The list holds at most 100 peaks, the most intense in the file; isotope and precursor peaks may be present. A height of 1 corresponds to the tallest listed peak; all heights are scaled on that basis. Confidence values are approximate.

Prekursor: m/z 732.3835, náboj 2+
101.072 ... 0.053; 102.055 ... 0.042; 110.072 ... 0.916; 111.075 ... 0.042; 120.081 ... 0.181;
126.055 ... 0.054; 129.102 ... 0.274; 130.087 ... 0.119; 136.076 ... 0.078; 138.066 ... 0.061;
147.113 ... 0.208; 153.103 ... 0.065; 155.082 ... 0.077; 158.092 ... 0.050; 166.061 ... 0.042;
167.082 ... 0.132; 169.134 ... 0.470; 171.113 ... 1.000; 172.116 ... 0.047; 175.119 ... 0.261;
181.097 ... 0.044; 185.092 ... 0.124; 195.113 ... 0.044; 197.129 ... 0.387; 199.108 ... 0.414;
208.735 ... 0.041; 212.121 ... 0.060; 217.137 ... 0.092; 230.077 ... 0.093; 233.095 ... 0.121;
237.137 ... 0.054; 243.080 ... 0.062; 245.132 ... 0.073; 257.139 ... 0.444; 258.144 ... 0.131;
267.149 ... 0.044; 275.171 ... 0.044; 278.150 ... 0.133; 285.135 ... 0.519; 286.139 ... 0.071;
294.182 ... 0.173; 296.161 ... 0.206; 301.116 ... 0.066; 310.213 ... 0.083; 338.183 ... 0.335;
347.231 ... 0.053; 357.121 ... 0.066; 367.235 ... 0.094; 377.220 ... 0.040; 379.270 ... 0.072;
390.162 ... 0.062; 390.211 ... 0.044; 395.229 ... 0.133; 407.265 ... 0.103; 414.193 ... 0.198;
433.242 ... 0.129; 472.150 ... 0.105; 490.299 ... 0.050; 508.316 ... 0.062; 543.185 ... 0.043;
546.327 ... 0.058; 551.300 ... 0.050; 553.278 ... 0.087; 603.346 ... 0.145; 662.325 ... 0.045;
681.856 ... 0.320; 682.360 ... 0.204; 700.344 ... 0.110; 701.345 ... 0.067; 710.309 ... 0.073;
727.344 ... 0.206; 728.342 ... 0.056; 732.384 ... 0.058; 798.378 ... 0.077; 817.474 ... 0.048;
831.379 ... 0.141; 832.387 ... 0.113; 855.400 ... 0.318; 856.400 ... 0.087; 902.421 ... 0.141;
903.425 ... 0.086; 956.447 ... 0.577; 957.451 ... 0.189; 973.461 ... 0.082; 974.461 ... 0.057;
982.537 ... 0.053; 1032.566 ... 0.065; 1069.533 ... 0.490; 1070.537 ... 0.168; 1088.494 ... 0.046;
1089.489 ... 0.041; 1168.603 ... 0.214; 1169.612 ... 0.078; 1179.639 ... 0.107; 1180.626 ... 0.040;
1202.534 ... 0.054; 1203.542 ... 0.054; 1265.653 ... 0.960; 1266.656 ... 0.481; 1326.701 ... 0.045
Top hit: HFFSQTLGLGTQK
Estimated probability: 99%
Next best: -
Mods: none; Formula: C67H102N18O19; Mass error: -3.0 ppm; Intensity explained: 25%; Protein's organism: Felis catus; Measured neutral mass: 1462.752 Da
Marked peaks: 101.072: imm(Q); 110.072: imm(H); 111.075: imm(H)+i; 120.081: imm(F); 129.102: y(1)-H2O; 130.087: y(1)-NH3; 147.113: y(1); 257.139: a(2); 258.144: a(2)+i; 275.171: y(2); 285.135: b(2); 286.139: b(2)+i; 414.193: b(3)-H2O; 433.242: y(4); 546.327: y(5); 603.346: y(6); 732.384: parent(2+); 817.474: y(8); 1032.566: y(10); 1179.639: y(11); 1326.701: y(12)
Probable co-eluting peptide: EMNDAAMFYTNR, charge 2, m/z 731.81; its peaks: 175.119: y(1); 390.211: y(3); 700.344: y(5); 831.379: y(6); 902.421: y(7); 973.461: y(8)

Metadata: Material from Felis catus was analysed. The digestion used trypsin. Acquisition: HCD on Q Exactive HF.